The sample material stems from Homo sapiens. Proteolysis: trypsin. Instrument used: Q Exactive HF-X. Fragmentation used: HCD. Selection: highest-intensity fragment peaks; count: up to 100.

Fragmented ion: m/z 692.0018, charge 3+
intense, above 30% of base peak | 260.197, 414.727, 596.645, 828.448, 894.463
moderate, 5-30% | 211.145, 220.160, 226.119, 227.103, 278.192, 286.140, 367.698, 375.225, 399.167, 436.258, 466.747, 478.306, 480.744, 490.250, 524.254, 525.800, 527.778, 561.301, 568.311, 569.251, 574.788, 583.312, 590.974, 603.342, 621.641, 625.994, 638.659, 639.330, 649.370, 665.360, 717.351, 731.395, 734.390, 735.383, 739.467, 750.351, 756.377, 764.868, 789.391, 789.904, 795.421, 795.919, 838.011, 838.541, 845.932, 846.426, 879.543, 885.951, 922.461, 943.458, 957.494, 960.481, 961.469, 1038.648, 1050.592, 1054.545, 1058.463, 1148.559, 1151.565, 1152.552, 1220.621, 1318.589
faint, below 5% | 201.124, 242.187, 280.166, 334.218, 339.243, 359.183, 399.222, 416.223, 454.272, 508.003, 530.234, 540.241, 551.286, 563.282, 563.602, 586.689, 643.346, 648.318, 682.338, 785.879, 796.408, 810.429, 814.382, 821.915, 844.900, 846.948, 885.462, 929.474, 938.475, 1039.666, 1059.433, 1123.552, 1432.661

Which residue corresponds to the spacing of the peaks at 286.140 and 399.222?
The match is leucine or isoleucine (L/I): gap 113.082, residue mass 113.084.

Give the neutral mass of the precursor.
In daltons, 2072.984, from (m/z − 1.00728) × 3.

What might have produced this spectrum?
TSPLKDNPS[+79.9663]PEPQLDDIK
Reliability: very high

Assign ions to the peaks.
[(242.19, "y2-H2O"), (260.20, "y2"), (286.14, "b3"), (339.24, "int(PLK)"), (375.23, "y3"), (399.22, "b4"), (414.73, "y7^2+"), (490.25, "y4"), (527.78, "y9^2+"), (568.31, "int(PLKDN)"), (574.79, "b11-H3PO4^2+"), (603.34, "y5"), (665.36, "int(PLKDNP)"), (682.34, "int(PQLDDI)"), (731.40, "y6"), (756.38, "b7"), (789.39, "y14-H3PO4^2+"), (810.43, "y7-H2O"), (828.45, "y7"), (845.93, "y15-H3PO4^2+"), (846.43, "y15-H3PO4^2+ M+1"), (894.46, "y16-H3PO4^2+"), (922.46, "b9-H3PO4"), (943.46, "y16^2+"), (957.49, "y8"), (1054.55, "y9"), (1123.55, "y10-H3PO4"), (1148.56, "b11-H3PO4"), (1220.62, "y11-H3PO4"), (1318.59, "y11"), (1432.66, "y12")]

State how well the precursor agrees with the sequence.
The deviation from the calculated m/z of 691.9962 is +8.1 ppm.

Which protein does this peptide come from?
ELL-associated factor 1 (EAF1, Q96JC9), residues 157 to 174.